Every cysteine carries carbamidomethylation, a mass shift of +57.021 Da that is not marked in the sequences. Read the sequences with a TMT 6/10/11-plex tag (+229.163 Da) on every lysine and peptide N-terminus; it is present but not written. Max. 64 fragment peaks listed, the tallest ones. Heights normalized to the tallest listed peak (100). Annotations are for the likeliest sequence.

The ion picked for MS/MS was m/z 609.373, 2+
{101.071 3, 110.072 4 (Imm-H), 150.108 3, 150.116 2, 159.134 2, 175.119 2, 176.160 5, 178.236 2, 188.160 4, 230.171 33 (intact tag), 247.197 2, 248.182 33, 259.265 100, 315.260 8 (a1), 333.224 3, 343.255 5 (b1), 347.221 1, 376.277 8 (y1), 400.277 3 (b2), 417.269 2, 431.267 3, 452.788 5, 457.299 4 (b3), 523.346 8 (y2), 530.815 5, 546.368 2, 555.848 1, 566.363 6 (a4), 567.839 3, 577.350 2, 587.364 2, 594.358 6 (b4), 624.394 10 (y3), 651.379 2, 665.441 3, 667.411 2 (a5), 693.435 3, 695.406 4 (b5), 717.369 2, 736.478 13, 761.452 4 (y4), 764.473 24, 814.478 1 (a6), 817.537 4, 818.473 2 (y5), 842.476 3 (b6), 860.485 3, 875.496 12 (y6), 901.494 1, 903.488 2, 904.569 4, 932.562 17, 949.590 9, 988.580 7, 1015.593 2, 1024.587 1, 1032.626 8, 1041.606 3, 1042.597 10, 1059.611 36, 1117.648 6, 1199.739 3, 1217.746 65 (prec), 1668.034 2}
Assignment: LGGHTFK (90%)
Mods: only the fixed ones | Molecular formula: C51[13C]8H94N12[15N]2O13 | Intensity explained: 35% | Cleavages seen: 6 of 6 | Source protein: GMP reductase (guaC, O05269) | Position in protein: 31-37 | Species: Bacillus subtilis | Stretches of unproven order: none

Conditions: The sample originates from Bacillus subtilis PY79. Recorded for this sample: strain: PY79; material: mature spores; extract: high pH reversed-phase peptide fraction; fraction: 7. Peptides were generated by digestion with trypsin. MS/MS acquired on Orbitrap Fusion.